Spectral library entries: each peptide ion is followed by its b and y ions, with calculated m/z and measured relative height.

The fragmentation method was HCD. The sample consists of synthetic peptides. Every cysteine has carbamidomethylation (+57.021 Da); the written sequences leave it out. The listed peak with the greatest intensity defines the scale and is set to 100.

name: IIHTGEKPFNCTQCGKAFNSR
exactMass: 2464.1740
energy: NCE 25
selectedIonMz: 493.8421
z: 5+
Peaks
175.119=5 = y(1)
227.175=5 = b(2)
262.151=4 = y(2)
313.820=4 = y(8)³⁺
356.507=2 = y(9)³⁺
361.701=3 = y(6)²⁺
364.234=7 = b(3)
376.194=10 = y(3)
379.873=4 = b(10)³⁺
390.212=20 = y(7)²⁺
443.533=5 = y(11)³⁺
466.899=4 = b(12)³⁺
470.227=100 = y(8)²⁺
523.262=6 = y(4)
534.256=37 = y(9)²⁺
569.306=14 = b(10)²⁺
584.780=54 = y(10)²⁺
594.299=18 = y(5)
648.314=8 = b(17)³⁺
649.322=15 = b(11)²⁺
651.346=4 = b(6)
664.795=10 = y(11)²⁺
667.640=6 = y(17)³⁺
699.845=9 = b(12)²⁺
701.323=15 = y(18)³⁺
779.416=4 = y(7)
//

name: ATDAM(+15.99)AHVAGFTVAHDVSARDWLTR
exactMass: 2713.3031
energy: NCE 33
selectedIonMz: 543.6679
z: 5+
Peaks
173.092=26 = b(2)
175.119=14 = y(1)
276.167=1 = y(2)
288.119=5 = b(3)
389.251=2 = y(3)
452.565=42 = y(11)³⁺
459.251=2 = y(7)²⁺
476.244=30 = y(12)³⁺
502.767=6 = y(8)²⁺
542.950=16 = y(14)³⁺
552.301=42 = y(9)²⁺
575.330=18 = y(4)
591.973=3 = y(15)³⁺
609.815=54 = y(10)²⁺
610.980=12 = y(16)³⁺
634.659=21 = y(17)³⁺
667.682=8 = y(18)³⁺
678.344=88 = y(11)²⁺
690.357=4 = y(5)
713.368=20 = y(19)³⁺
713.863=100 = y(12)²⁺
737.047=9 = y(20)³⁺
763.397=38 = y(13)²⁺
786.059=5 = y(21)³⁺
809.738=5 = y(22)³⁺
813.356=4 = b(8)
813.921=23 = y(14)²⁺
848.080=3 = y(23)³⁺
884.393=2 = b(9)
887.455=3 = y(15)²⁺
915.966=13 = y(16)²⁺
951.484=18 = y(17)²⁺
1001.019=9 = y(18)²⁺
//

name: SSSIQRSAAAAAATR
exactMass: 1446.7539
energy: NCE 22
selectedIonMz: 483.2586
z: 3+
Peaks
175.071=19 = b(2)
175.119=1 = y(1)
209.624=2 = y(4)²⁺
245.143=7 = y(5)²⁺
262.103=2 = b(3)
276.167=4 = y(2)
280.661=9 = y(6)²⁺
316.180=7 = y(7)²⁺
330.177=2 = b(6)²⁺
347.204=24 = y(3)
373.693=3 = b(7)²⁺
375.187=2 = b(4)
395.214=8 = y(9)²⁺
409.212=10 = b(8)²⁺
418.241=51 = y(4)
444.730=21 = b(9)²⁺
473.265=11 = y(10)²⁺
480.249=27 = b(10)²⁺
489.278=55 = y(5)
503.246=1 = b(5)
515.767=17 = b(11)²⁺
537.294=42 = y(11)²⁺
551.286=4 = b(12)²⁺
560.315=32 = y(6)
593.836=22 = y(12)²⁺
631.352=30 = y(7)
637.352=100 = y(13)²⁺
659.347=3 = b(6)
680.868=8 = y(14)²⁺
702.389=3 = y(8)
746.379=2 = b(7)
789.421=3 = y(9)
817.416=11 = b(8)
888.453=12 = b(9)
959.490=5 = b(10)
//

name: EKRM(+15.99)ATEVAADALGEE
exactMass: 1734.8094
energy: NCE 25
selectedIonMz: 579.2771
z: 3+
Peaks
148.060=84 = y(1)
277.103=10 = y(2)
334.124=16 = y(3)
414.246=1 = b(3)
431.708=1 = b(7)²⁺
447.209=4 = y(4)
481.242=4 = b(8)²⁺
516.761=7 = b(9)²⁺
552.279=7 = b(10)²⁺
561.281=2 = b(4)
609.793=40 = b(11)²⁺
632.318=2 = b(5)
645.311=100 = b(12)²⁺
701.853=48 = b(13)²⁺
730.364=52 = b(14)²⁺
733.366=1 = b(6)
794.885=43 = b(15)²⁺
862.409=1 = b(7)
961.477=3 = b(8)
1032.514=2 = b(9)
1103.551=1 = b(10)
1218.578=1 = b(11)
1289.615=1 = b(12)
//

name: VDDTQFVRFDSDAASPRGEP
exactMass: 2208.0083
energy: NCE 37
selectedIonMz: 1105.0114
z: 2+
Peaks
116.071=18 = y(1)
215.103=10 = b(2)
330.130=12 = b(3)
431.177=12 = b(4)
555.289=27 = y(5)
713.358=15 = y(7)
784.395=100 = y(8)
940.450=99 = y(17)²⁺
986.454=55 = y(10)
997.964=62 = y(18)²⁺
1047.480=23 = b(19)²⁺
1101.481=15 = y(11)
1223.569=31 = b(10)
1248.549=31 = y(12)
1425.628=49 = b(12)
//

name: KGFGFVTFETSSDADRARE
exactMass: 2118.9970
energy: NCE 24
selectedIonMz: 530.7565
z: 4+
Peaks
148.060=11 = y(1)
186.124=1 = b(2)
359.186=1 = y(6)²⁺
369.203=2 = b(7)²⁺
369.839=1 = y(10)³⁺
416.699=1 = y(7)²⁺
460.215=3 = y(8)²⁺
461.876=4 = y(12)³⁺
495.559=3 = y(13)³⁺
503.731=8 = y(9)²⁺
507.258=1 = b(9)²⁺
531.300=100 = y(4)
537.282=7 = b(5)
554.255=22 = y(10)²⁺
618.776=24 = y(11)²⁺
636.350=9 = b(6)
692.310=13 = y(12)²⁺
737.398=8 = b(7)
742.834=6 = y(13)²⁺
884.466=2 = b(8)
1013.509=1 = b(9)
//

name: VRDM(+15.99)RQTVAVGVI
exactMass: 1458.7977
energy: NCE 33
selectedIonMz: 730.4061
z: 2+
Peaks
132.102=12 = y(1)
231.170=12 = y(2)
256.177=21 = b(2)
288.192=6 = y(3)
371.204=100 = b(3)
387.260=7 = y(4)
452.227=15 = b(7)²⁺
501.761=6 = b(8)²⁺
537.280=23 = b(9)²⁺
586.814=22 = b(10)²⁺
615.325=35 = b(11)²⁺
664.859=38 = b(12)²⁺
942.573=11 = y(9)
1089.609=21 = y(10)
1204.635=7 = y(11)
//

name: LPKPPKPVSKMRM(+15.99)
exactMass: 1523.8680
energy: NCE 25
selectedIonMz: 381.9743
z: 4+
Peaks
166.053=1 = y(1)
211.144=1 = b(2)
227.101=1 = y(3)²⁺
288.819=5 = y(7)³⁺
291.149=1 = y(4)²⁺
322.154=1 = y(2)
331.223=1 = b(6)²⁺
334.665=1 = y(5)²⁺
339.239=1 = b(3)
358.234=1 = b(10)³⁺
363.868=2 = y(9)³⁺
384.199=1 = y(6)²⁺
396.219=15 = y(10)³⁺
432.725=19 = y(7)²⁺
436.292=1 = b(4)
438.918=8 = y(11)³⁺
453.195=3 = y(3)
471.269=43 = y(12)³⁺
496.773=2 = y(8)²⁺
545.299=6 = y(9)²⁺
581.290=1 = y(4)
593.825=100 = y(10)²⁺
657.873=2 = y(11)²⁺
661.440=1 = b(6)
668.322=4 = y(5)
767.390=1 = y(6)
864.443=2 = y(7)
992.538=1 = y(8)
//

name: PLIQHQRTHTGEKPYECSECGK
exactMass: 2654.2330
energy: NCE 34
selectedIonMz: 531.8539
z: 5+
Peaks
147.113=60 = y(1)
204.134=62 = y(2)
211.144=72 = b(2)
295.176=14 = b(5)²⁺
364.165=90 = y(3)
370.639=18 = y(6)²⁺
493.208=52 = y(4)
509.611=20 = b(13)³⁺
556.310=17 = b(9)²⁺
565.218=36 = y(9)²⁺
580.240=100 = y(5)
639.331=21 = b(16)³⁺
689.639=28 = y(17)³⁺
699.865=35 = b(12)²⁺
722.298=26 = y(12)²⁺
735.325=51 = y(18)³⁺
740.270=78 = y(6)
778.011=36 = y(19)³⁺
869.313=41 = y(7)
1129.429=39 = y(9)
//